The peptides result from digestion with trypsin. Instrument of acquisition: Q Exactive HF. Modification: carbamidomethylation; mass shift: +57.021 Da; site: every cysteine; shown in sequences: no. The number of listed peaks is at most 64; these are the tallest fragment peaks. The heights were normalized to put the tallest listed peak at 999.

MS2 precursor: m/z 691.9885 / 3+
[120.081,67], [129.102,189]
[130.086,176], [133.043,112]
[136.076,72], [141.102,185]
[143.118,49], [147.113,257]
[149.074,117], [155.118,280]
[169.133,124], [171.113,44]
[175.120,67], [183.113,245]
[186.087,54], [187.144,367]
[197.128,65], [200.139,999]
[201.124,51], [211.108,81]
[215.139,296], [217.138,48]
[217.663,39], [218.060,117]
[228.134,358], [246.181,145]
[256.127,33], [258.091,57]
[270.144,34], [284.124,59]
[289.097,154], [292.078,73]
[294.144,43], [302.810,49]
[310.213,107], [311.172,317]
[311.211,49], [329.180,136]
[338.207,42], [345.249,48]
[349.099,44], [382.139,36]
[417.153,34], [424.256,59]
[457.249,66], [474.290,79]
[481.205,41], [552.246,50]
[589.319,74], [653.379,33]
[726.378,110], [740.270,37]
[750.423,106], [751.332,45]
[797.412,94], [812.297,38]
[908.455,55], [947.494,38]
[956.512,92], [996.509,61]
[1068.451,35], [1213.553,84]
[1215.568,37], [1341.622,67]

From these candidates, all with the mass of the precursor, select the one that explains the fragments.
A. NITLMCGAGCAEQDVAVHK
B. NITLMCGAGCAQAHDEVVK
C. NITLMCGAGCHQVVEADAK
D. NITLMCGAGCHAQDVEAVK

NITLMCGAGCAQAHDEVVK, option B. Matched b and y ions: 7 for A, 13 for B, 7 for C and 8 for D.

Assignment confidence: 99%
Interpreted peaks:
147.11,y1
246.18,y2
345.25,y3
474.29,y4
589.32,y5
726.38,y6
797.41,y7
996.51,y9
1213.55,y11
1341.62,y13
751.33,y14++
228.13,b2
329.18,b3
129.10,y1-H2O
130.09,y1-NH3
908.46,y8-NH3
211.11,b2-NH3
311.17,b3-H2O
424.26,b4-H2O
200.14,a2
186.09,int(GAG)
187.14,int(IT-CO)
197.13,int(IT-H2O)
215.14,int(IT)
218.06,int(CG)
289.10,int(CGA)
292.08,int(MC)
349.10,int(MCG)
417.15,int(GCAQ)
481.21,int(HDEV)
133.04,C(cam) immonium